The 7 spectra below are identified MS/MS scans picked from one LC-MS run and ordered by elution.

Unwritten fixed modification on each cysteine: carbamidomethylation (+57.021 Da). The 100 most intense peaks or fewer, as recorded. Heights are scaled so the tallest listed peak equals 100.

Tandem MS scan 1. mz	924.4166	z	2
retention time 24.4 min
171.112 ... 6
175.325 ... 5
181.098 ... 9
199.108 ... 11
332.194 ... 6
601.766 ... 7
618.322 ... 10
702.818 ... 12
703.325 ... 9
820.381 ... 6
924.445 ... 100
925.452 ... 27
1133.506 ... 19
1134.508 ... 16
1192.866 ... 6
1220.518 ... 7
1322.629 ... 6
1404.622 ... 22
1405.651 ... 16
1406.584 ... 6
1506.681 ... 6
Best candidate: SGTPTPSSPTDSDSAQAGGK
Reliability: good, 90%
Calculated mass: 1846.8181 Da
Bond coverage: 5 of 19
Assignments:
int. TP-CO	171.112
int. TP-H2O	181.098
int. TP	199.108
y4	332.194
y13-H2O²⁺	601.766
y7	618.322
y15²⁺	702.818
y15²⁺ iso1	703.325
y9	820.381
y12	1133.506
y12 iso1	1134.508
y15	1404.622

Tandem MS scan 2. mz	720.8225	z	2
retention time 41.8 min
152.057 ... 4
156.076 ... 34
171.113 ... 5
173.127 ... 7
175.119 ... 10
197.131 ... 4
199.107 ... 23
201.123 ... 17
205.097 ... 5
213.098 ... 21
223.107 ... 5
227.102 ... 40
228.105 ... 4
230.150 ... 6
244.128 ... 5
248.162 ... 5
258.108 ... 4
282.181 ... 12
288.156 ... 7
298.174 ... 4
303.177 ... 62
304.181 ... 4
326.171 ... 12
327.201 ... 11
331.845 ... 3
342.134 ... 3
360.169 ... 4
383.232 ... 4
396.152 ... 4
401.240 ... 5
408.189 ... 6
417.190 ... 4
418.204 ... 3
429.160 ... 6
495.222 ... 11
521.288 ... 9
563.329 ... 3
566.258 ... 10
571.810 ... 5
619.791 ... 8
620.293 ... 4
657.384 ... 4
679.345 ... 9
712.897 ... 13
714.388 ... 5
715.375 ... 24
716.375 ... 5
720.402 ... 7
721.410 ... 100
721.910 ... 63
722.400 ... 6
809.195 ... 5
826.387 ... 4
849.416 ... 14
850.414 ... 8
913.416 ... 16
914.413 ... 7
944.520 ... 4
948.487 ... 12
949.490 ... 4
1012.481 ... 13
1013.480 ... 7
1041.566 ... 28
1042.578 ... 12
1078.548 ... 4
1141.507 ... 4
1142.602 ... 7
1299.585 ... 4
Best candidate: SDPEVSM[Oxidation]LASCTK
Reliability: firm, 99%
Calculated mass: 1439.6272 Da
Bond coverage: 10 of 12
Assignments:
y2-H2O	230.150
y2	248.162
y3	408.189
b4	429.160
y4	495.222
y5	566.258
y11²⁺	619.791
y11²⁺ iso1	620.293
y6	679.345
y7	826.387
y8-CH4SO	849.416
y8-CH4SO iso1	850.414
y8	913.416
y8 iso1	914.413
y9-CH4SO	948.487
y9-CH4SO iso1	949.490
y9	1012.481
y9 iso1	1013.480
y10	1141.507

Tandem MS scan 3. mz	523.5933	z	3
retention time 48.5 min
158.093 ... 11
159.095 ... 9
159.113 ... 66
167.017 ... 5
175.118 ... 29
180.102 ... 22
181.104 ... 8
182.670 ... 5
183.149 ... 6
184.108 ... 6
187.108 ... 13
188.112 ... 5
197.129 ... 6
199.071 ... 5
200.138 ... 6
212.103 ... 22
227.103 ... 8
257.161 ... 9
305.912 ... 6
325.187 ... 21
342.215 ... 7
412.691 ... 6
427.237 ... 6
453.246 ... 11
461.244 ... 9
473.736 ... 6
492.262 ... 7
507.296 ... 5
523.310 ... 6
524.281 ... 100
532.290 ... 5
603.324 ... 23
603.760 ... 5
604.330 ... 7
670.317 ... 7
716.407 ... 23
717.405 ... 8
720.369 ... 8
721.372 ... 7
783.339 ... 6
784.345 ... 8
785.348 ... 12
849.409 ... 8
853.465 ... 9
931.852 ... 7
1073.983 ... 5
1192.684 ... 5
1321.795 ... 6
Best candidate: SVEDVDAHLAQAASR
Reliability: good, 90%
Calculated mass: 1567.7590 Da
Bond coverage: 6 of 14
Assignments:
y1-NH3	158.093
a2	159.113
y1	175.118
b2	187.108
y8²⁺	427.237
y5	532.290
y6	603.324
y6 iso1	604.330
y7	716.407
y7 iso1	717.405
y8	853.465

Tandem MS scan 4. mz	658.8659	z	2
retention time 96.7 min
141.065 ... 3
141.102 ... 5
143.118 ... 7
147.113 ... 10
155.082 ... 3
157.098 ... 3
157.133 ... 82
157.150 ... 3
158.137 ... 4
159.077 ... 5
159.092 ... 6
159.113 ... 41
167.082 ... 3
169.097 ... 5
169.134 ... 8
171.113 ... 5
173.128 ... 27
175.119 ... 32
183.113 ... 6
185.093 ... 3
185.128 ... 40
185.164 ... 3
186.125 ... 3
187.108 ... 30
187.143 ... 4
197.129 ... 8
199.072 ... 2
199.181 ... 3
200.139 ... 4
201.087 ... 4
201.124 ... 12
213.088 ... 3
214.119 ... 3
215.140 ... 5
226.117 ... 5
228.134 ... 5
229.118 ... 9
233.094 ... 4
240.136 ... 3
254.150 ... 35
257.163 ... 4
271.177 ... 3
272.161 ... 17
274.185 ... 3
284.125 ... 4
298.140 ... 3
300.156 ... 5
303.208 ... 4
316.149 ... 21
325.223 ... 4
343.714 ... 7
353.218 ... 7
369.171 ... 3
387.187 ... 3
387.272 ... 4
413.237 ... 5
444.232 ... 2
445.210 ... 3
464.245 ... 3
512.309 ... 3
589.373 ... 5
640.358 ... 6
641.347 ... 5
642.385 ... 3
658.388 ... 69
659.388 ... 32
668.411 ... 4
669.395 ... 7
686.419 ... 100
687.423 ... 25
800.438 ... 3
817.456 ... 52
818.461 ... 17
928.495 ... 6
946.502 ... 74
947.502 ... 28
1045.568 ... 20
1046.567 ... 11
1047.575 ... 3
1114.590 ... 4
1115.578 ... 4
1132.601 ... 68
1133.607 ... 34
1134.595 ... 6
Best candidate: AISVEMPTTLVR
Reliability: firm, 99%
Calculated mass: 1315.7170 Da
Bond coverage: 8 of 11
Assignments:
a2	157.133
a2 iso1	158.137
int. SV-CO	159.113
int. SV-H2O	169.097
int. IS-CO	173.128
y1	175.119
int. IS-H2O	183.113
b2	185.128
int. SV	187.108
int. TL-CO	187.143
int. TL-H2O	197.129
int. IS	201.124
int. TL	215.140
int. VE	229.118
b3-H2O	254.150
y2-NH3	257.163
b3	272.161
y2	274.185
int. SVE-H2O	298.140
int. PTT	300.156
int. SVE	316.149
y6²⁺	343.714
b4-H2O	353.218
y3	387.272
int. PTTL	413.237
int. PTTLV	512.309
y6-H2O	668.411
y6-NH3	669.395
y6	686.419
y6 iso1	687.423
y7-NH3	800.438
y7	817.456
y7 iso1	818.461
y8-H2O	928.495
y8	946.502
y8 iso1	947.502
y9	1045.568
y9 iso1	1046.567
y9 iso2	1047.575
y10-H2O	1114.590
y10-NH3	1115.578
y10	1132.601
y10 iso1	1133.607

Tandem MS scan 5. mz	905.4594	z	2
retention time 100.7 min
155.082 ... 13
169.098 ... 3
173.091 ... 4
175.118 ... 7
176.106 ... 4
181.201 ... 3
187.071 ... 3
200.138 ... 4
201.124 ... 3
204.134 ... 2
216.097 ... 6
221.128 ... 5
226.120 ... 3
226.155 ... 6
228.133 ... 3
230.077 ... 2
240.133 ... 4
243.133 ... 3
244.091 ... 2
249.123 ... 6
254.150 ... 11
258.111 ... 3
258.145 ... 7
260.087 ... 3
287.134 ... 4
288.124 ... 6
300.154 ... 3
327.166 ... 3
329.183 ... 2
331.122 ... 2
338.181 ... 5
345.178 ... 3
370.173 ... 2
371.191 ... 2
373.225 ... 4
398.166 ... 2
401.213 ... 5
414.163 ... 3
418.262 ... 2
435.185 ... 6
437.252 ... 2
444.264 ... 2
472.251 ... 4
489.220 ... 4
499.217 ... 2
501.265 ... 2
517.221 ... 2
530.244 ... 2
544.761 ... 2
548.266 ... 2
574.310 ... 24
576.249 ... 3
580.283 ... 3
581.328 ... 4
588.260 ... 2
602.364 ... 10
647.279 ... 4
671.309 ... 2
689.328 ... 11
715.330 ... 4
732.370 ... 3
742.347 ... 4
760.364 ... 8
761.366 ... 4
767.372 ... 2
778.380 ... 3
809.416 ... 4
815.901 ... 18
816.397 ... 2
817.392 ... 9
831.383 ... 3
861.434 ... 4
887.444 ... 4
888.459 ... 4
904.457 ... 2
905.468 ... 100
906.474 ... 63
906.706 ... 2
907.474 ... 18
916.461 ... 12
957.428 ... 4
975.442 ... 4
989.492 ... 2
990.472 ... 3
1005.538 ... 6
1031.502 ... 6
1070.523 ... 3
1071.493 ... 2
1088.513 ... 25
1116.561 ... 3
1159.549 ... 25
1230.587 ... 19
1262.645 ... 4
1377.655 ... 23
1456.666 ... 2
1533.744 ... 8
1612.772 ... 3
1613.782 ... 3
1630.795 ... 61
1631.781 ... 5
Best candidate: FTGEIEQVPPMYSALK
Reliability: good, 90%
Calculated mass: 1808.9019 Da
Bond coverage: 7 of 15
Assignments:
a2	221.128
b2	249.123
y4	418.262
b4	435.185
b5	548.266
y5	581.328
y7	809.416
y8-H2O	888.459
y9	1005.538
y10-NH3	1116.561
y11	1262.645

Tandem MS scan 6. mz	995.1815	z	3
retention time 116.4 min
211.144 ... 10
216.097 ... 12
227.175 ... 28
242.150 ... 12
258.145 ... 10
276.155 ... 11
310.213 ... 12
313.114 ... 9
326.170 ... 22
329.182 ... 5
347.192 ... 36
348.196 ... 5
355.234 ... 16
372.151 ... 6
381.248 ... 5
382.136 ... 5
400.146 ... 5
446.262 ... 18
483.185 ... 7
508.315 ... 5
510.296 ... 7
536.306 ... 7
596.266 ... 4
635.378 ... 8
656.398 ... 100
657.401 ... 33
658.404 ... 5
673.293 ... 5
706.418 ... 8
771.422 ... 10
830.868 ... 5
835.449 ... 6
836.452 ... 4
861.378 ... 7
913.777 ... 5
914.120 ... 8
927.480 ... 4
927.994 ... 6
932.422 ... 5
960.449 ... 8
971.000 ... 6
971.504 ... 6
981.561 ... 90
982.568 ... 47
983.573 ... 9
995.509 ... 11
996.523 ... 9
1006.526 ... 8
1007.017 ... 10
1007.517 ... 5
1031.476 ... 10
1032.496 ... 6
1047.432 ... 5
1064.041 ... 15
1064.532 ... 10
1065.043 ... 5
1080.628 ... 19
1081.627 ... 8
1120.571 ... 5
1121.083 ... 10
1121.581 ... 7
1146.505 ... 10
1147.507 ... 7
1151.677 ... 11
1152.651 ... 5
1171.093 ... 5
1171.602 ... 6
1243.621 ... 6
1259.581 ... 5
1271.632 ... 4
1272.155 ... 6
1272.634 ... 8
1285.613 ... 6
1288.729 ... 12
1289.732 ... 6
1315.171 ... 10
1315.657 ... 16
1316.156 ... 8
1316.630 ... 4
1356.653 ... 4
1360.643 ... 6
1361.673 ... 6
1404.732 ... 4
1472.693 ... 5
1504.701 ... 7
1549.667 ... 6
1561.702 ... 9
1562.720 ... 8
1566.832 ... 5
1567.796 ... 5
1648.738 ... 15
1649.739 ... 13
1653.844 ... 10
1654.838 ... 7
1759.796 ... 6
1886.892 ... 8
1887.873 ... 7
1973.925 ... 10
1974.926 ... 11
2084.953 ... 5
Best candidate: LLQSGGSTLDASSLSYDHAVPIDPLVAEK
Reliability: firm, 99%
Calculated mass: 2982.5186 Da
Bond coverage: 20 of 28
Assignments:
int. PI	211.144
int. QS	216.097
b2	227.175
int. LQ	242.150
y2-H2O	258.145
y2	276.155
int. VPI	310.213
int. PID	326.170
y3-H2O	329.182
y3	347.192
y3 iso1	348.196
b3	355.234
int. AVPI	381.248
y4	446.262
int. PIDPL	536.306
int. PIDPLV	635.378
y6	656.398
y6 iso1	657.401
y6 iso2	658.404
y7	771.422
y17²⁺	927.480
y18²⁺	971.000
y18²⁺ iso1	971.504
y9	981.561
y9 iso1	982.568
y9 iso2	983.573
y19²⁺	1006.526
y20²⁺	1064.041
y10	1080.628
y10 iso1	1081.627
y21²⁺	1120.571
y11	1151.677
y22²⁺	1171.093
y22²⁺ iso1	1171.602
y25²⁺	1271.632
y12	1288.729
y12 iso1	1289.732
y26²⁺	1315.171
y14	1566.832
y15	1653.844
y15 iso1	1654.838
b19-NH3	1886.892

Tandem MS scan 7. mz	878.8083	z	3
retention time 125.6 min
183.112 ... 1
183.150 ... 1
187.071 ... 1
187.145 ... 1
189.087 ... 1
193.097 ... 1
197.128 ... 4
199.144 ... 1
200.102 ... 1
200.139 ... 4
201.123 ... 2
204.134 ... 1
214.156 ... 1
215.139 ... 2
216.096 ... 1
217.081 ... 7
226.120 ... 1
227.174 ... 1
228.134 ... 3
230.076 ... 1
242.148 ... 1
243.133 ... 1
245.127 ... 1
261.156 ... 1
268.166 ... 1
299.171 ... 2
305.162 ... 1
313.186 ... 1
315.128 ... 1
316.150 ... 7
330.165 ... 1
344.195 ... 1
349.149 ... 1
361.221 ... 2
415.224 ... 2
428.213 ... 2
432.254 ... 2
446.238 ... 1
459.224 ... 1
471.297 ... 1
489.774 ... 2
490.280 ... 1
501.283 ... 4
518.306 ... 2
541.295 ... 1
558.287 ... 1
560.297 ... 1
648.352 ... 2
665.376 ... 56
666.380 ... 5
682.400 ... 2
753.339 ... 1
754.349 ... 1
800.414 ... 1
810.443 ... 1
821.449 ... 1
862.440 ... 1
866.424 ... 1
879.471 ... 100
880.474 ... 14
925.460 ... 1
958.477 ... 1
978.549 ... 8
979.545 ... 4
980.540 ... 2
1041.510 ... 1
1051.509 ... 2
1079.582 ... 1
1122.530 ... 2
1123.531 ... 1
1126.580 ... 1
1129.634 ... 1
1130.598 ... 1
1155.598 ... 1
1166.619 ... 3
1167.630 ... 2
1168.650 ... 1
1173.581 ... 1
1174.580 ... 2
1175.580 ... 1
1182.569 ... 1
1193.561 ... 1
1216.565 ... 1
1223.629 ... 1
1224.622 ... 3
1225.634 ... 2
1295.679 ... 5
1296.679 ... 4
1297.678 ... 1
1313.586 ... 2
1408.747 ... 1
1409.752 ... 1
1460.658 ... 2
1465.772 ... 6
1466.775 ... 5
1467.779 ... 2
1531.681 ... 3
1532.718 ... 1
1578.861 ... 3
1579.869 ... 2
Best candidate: TDVVTLDAQLLGIESTPAQHIASVR
Reliability: firm, 99%
Calculated mass: 2633.4024 Da
Bond coverage: 14 of 24
Assignments:
int. VT-H2O	183.112
int. DA	187.071
int. TL-CO	187.145
a2	189.087
int. TL-H2O	197.128
int. VV	199.144
int. AQ	200.102
int. VT	201.123
int. QL-CO	214.156
int. TL	215.139
b2	217.081
int. LL	227.174
int. QL	242.148
int. IE	243.133
int. AQL	313.186
int. DAQ	315.128
b3	316.150
int. TLD	330.165
y3-NH3	344.195
y3	361.221
b4	415.224
int. LDAQ	428.213
y4	432.254
y9²⁺	489.774
y9²⁺ iso1	490.280
y6-NH3	665.376
y6-NH3 iso1	666.380
y6	682.400
y7	810.443
b9-H2O	925.460
y9	978.549
y9 iso1	979.545
y9 iso2	980.540
y10	1079.582
y11	1166.619
y11 iso1	1167.630
y12	1295.679
y12 iso1	1296.679
y12 iso2	1297.678
y13	1408.747
y13 iso1	1409.752
y14	1465.772
y14 iso1	1466.775
y14 iso2	1467.779
y15	1578.861
y15 iso1	1579.869

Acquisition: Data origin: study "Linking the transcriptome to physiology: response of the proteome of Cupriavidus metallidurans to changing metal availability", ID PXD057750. Sampled organism(s): Cupriavidus metallidurans CH34. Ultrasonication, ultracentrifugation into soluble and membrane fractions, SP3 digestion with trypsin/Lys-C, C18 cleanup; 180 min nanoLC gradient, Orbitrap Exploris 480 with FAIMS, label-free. The sample: medium: Tris-buffered mineral salt medium with sodium gluconate. The peptides result from digestion with trypsin. Which instrument and fragmentation? Orbitrap Exploris 480 and HCD.